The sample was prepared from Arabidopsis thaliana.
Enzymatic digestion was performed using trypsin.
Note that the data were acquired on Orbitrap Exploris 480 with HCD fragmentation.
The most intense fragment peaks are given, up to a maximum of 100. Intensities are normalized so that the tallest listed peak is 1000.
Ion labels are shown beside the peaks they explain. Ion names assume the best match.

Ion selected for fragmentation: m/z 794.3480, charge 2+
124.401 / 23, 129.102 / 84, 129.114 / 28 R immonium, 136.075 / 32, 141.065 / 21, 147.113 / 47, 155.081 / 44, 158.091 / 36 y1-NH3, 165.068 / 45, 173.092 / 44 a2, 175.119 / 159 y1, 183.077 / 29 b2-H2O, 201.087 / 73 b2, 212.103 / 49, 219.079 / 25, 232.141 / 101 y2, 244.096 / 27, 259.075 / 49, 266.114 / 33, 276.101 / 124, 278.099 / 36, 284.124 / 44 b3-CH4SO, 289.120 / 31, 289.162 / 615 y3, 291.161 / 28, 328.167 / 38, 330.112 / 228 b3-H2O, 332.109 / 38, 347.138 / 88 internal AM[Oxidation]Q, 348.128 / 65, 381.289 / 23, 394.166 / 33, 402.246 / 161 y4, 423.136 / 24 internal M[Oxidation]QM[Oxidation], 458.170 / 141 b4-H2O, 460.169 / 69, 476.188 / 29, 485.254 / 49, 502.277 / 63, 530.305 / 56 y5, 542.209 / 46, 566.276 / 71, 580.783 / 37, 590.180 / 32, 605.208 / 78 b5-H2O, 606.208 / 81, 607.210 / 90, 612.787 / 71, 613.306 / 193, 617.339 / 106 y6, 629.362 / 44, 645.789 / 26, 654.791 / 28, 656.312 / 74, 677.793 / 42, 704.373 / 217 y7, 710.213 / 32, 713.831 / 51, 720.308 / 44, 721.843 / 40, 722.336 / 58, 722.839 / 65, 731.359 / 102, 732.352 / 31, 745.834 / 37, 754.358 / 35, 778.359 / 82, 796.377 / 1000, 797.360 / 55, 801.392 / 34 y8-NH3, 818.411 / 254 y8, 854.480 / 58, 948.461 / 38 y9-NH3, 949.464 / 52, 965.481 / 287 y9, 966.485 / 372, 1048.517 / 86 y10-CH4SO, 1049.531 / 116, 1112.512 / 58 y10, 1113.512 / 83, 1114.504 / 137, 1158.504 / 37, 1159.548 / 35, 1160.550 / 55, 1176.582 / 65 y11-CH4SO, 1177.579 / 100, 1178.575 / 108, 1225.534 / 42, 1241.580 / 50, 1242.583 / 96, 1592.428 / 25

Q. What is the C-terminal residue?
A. Arginine, i.e. R.

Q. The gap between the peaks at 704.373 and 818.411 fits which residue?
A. That is a gap of 114.038, so it matches asparagine (N) (residue mass 114.043).

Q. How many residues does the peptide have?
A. It has 14 residues.

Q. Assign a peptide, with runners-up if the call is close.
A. EAM[Oxidation]QM[Oxidation]FNSSQIGGR (confidence 99%)